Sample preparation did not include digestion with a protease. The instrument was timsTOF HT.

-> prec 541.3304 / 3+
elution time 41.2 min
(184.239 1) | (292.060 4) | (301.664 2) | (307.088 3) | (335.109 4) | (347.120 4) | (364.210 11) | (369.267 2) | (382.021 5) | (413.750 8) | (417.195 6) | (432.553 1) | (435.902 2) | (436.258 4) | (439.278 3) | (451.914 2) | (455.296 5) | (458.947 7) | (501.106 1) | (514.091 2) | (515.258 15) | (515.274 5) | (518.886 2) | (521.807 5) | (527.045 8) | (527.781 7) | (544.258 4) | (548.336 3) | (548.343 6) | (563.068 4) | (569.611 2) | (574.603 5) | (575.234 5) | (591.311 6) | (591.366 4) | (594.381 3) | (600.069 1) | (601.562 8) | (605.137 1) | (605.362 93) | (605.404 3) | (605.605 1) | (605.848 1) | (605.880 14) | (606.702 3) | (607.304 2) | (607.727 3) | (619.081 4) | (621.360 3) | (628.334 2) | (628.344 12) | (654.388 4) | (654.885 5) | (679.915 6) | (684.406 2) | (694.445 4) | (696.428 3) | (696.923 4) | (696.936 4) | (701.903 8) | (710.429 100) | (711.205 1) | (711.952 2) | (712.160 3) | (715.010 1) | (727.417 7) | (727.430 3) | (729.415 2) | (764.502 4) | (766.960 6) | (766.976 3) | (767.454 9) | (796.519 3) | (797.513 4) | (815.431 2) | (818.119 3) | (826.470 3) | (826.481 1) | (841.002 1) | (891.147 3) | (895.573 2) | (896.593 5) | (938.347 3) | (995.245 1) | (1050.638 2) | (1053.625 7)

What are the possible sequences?
RGDSVIVVLRNPLIA (prob. 0.99)

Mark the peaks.
  364.210 b7++
  413.750 b8++
  515.258 b5+
  548.336 b10++
  605.362 b11++
  628.344 b6+
  696.428 y13-NH3++
  696.936 y13-NH3++ 13C
  701.903 b13-NH3++
  710.429 b13++
  727.417 b7+
  766.960 b14++
  796.519 y7+
  826.481 b8+
  895.573 y8+

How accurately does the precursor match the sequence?
Theory gives m/z 541.3298; the error is then +1.1 ppm.

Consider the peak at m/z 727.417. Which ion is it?
The annotation at m/z 727.417 is b7+, which stands for the first 7 residues (RGDSVIV), charge 1+.

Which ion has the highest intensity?
The peak at m/z 710.429 is assigned to b13++, which represents the first 13 residues (RGDSVIVVLRNPL), charge 2+.

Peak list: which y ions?
y7 and y8.